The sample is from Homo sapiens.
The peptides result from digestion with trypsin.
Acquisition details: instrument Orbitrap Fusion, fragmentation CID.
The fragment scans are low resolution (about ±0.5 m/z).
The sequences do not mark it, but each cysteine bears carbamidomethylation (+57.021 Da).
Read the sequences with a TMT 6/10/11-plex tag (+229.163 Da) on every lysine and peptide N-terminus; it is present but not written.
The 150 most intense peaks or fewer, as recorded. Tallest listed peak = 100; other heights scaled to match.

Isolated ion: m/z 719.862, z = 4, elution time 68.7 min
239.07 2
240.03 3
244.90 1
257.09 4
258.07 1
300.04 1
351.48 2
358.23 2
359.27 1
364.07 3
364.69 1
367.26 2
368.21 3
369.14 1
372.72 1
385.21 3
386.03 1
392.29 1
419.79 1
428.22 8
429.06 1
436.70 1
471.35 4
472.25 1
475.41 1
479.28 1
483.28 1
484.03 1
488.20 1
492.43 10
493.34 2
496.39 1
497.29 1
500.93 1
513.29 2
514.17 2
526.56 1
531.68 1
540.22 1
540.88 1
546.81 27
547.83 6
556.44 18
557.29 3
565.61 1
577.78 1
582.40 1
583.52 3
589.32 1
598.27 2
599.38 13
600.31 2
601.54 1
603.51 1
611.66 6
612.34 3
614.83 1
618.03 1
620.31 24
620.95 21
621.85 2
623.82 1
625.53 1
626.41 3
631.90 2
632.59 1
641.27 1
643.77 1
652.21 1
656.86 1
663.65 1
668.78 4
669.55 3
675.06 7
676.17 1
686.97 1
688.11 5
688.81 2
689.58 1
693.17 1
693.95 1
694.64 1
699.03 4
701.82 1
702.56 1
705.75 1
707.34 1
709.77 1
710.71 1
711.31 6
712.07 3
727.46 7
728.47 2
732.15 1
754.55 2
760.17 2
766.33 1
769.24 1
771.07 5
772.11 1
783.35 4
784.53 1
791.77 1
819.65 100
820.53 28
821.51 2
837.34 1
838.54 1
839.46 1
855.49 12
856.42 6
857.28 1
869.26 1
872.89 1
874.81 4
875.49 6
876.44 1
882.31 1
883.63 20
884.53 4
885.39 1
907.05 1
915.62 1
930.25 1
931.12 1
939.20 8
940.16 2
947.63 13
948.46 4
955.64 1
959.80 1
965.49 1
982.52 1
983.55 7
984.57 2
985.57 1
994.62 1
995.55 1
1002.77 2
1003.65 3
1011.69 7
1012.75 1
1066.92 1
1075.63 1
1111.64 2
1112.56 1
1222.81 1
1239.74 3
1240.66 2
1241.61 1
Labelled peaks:
783.35,y7
771.07,y14++
819.65,y15++
546.81,y15+++
883.63,y16++
947.63,y17++
1011.69,y18++
358.23,b1
471.35,b2
599.38,b3
727.46,b4
855.49,b5
983.55,b6
492.43,b6++
556.44,b7++
1239.74,b8
620.31,b8++
359.27,b1 isotope
472.25,b2 isotope
600.31,b3 isotope
728.47,b4 isotope
784.53,y7 isotope
856.42,b5 isotope
984.57,b6 isotope
1240.66,b8 isotope
ID: QLQQQQQQPPSQLCTAPASSHER
P(correct): 0.99
Modifications: only the fixed ones; Chemical formula: C116[13C]4H195N38[15N]O41S; Intensity explained: 54%; Cleavages seen: 10 of 22; Source protein: PALM2-AKAP2 fusion protein (PALM2AKAP2, Q9Y2D5); Protein positions: 514-536; Species: Homo sapiens; Observed mass: 2875.419 Da